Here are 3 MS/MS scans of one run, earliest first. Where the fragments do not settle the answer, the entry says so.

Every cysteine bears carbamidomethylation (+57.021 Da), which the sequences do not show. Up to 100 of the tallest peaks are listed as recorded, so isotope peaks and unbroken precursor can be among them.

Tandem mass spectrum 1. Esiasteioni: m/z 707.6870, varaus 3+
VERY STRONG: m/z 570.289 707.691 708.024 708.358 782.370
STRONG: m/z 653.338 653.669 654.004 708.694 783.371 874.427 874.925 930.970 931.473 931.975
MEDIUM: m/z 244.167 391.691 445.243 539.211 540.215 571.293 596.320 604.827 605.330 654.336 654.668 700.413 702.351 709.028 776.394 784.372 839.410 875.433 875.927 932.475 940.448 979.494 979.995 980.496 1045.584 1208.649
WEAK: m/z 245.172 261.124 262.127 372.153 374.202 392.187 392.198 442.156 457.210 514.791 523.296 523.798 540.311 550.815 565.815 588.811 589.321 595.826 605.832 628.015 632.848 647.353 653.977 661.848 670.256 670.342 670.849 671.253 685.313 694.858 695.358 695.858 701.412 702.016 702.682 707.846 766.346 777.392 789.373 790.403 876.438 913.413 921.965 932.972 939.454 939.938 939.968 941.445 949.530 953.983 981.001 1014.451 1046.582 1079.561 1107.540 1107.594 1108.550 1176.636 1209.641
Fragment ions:
m/z 244.167: y2
m/z 245.172: y2 13C
m/z 261.124: b2
m/z 374.202: b3
m/z 391.691: y7²⁺
m/z 442.156: internal DPNN[Deamidated]
m/z 445.243: b4
m/z 457.210: y8²⁺
m/z 539.211: internal PDPNN[Deamidated]
m/z 540.215: internal PDPNN[Deamidated] 13C
m/z 570.289: y5
m/z 571.293: y5 13C
m/z 595.826: b10-H2O²⁺
m/z 596.320: b10-NH3²⁺
m/z 604.827: b10²⁺
m/z 605.330: b10²⁺ 13C
m/z 605.832: b10²⁺ 13C2
m/z 670.342: b11²⁺
m/z 670.849: b11²⁺ 13C
m/z 685.313: y6
m/z 700.413: b6
m/z 701.412: b6 13C
m/z 702.016: precursor-NH3³⁺
m/z 702.351: precursor-NH3³⁺ 13C
m/z 702.682: precursor-NH3³⁺ 13C2
m/z 707.691: precursor³⁺
m/z 708.024: precursor³⁺ 13C
m/z 708.358: precursor³⁺ 13C2
m/z 708.694: precursor³⁺ 13C3
m/z 776.394: b13²⁺
m/z 782.370: y7
m/z 783.371: y7 13C
m/z 784.372: y7 13C2
m/z 789.373: y13²⁺
m/z 874.427: y15²⁺
m/z 874.925: y15²⁺ 13C
m/z 875.433: y15²⁺ 13C2
m/z 875.927: y15²⁺ 13C3
m/z 913.413: y8
m/z 921.965: y16-H2O²⁺
m/z 930.970: y16²⁺
m/z 931.473: y16²⁺ 13C
m/z 931.975: y16²⁺ 13C2
m/z 932.475: y16²⁺ 13C3
m/z 939.454: b16²⁺
m/z 979.494: y17²⁺
m/z 979.995: y17²⁺ 13C
m/z 980.496: y17²⁺ 13C2
m/z 981.001: y17²⁺ 13C3
m/z 1014.451: y9
m/z 1107.594: b9
m/z 1208.649: b10
Leading candidate: YPLAVRPFYTMPDPNN[Deamidated]PK
ID confidence: medium, 70%
Not ruled out: YPLAVRPFYTMPDPN[Deamidated]NPK (very low, 30%)
Positional isomers that this scan does not fully resolve.

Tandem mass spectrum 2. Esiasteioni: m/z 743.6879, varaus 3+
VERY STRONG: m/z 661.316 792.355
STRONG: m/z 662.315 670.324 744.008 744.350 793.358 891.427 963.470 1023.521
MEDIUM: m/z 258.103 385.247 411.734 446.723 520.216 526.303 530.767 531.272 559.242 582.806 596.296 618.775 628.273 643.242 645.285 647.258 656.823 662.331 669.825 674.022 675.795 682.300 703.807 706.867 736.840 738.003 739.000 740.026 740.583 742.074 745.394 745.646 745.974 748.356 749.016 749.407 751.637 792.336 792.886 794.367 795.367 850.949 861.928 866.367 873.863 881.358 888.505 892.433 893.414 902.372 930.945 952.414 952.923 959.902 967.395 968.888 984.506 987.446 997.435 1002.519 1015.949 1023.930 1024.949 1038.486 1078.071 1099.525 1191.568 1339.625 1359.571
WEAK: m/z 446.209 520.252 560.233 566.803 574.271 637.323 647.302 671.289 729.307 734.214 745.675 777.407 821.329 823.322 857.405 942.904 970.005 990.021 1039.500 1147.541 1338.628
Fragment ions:
m/z 385.247: internal VITA
m/z 446.209: y8²⁺
m/z 661.316: y6
m/z 662.315: y6 13C
m/z 738.003: precursor-NH3³⁺
m/z 792.355: y7
m/z 793.358: y7 13C
m/z 794.367: y7 13C2
m/z 795.367: y7 13C3
m/z 891.427: y8
m/z 892.433: y8 13C
m/z 963.470: b10
m/z 1015.949: y19²⁺
m/z 1038.486: y9
m/z 1191.568: b12
m/z 1338.628: b13
Leading candidate: VVITAPSADAPMFVMGVNEDK plus a potassium ion in place of a proton (+37.956 Da), site not determined
ID confidence: low, 40%

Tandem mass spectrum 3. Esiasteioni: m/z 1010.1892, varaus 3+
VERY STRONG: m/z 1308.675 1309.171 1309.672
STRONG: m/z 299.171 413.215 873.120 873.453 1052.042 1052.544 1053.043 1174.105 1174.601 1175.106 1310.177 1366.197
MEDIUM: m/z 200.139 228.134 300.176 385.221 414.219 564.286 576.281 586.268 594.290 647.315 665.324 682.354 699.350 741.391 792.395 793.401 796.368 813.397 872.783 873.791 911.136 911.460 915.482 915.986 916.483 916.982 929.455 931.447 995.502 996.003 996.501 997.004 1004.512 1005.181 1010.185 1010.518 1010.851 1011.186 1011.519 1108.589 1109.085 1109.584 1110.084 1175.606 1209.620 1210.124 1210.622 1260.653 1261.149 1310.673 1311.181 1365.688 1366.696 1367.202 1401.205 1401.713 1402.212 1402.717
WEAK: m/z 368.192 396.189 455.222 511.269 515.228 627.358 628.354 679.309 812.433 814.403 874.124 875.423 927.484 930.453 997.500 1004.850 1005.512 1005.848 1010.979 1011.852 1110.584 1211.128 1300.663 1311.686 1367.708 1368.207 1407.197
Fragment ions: no ion series assigned
Leading candidate: no peptide assigned

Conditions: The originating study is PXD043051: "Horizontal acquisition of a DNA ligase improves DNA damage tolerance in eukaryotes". Species: Adineta vaga. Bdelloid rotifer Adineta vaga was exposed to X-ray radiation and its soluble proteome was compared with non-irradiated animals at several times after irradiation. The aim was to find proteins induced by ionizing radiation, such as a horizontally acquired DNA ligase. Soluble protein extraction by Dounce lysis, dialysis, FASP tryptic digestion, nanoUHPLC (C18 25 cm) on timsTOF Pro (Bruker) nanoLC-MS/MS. The sample: material: whole animal soluble protein extract. The enzyme used for digestion was trypsin. Spectra from timsTOF Pro.